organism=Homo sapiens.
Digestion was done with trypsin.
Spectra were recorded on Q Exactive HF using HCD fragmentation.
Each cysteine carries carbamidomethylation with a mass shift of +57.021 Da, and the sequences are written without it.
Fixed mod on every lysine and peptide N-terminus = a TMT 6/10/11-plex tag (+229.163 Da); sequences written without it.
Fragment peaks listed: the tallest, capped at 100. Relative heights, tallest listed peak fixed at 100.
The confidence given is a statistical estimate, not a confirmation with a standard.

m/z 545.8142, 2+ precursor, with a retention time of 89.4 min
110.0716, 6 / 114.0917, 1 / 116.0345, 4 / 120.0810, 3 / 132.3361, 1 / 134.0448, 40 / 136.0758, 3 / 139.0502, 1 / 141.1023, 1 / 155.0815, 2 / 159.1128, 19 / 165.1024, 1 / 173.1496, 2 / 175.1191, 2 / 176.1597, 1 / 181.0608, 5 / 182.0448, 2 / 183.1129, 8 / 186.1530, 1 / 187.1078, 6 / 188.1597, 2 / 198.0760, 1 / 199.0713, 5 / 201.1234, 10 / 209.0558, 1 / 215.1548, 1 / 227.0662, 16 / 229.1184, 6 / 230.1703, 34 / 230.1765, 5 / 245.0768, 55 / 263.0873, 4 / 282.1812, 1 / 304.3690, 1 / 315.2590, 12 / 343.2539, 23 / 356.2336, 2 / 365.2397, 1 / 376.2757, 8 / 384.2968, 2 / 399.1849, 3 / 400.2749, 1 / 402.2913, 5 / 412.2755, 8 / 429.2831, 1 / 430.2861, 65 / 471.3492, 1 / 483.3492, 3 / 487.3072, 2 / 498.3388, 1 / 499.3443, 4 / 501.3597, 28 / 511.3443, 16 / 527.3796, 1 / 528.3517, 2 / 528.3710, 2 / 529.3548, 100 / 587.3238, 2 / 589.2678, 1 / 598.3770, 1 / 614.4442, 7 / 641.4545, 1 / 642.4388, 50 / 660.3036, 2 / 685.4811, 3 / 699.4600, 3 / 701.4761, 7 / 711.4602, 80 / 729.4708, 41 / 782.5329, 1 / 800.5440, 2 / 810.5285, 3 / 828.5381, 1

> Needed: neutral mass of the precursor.
First m/z − 1.00728, then × 2: 1089.614 Da.

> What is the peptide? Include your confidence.
LSVISVED - very strong

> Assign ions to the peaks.
116.0345 is y1-18, 134.0448 is y1, 159.1128 is int(SV-28), 183.1129 is int(IS-18), 187.1078 is int(SV), 201.1234 is int(IS), 229.1184 is int(VE), 230.1703 is intact tag, 245.0768 is y2-18, 263.0873 is y2, 315.2590 is a1, 343.2539 is b1, 402.2913 is a2, 412.2755 is b2-18, 430.2861 is b2, 501.3597 is a3, 511.3443 is b3-18, 529.3548 is b3, 614.4442 is a4, 642.4388 is b4, 701.4761 is a5, 711.4602 is b5-18, 729.4708 is b5, 800.5440 is a6, 810.5285 is b6-18, 828.5381 is b6

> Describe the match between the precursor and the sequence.
Compared with the calculated m/z (545.8133), the error amounts to +1.7 ppm.

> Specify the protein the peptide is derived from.
Electron transfer flavoprotein subunit beta (ETFB, P38117), residues 222 to 229.

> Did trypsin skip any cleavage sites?
No site was missed.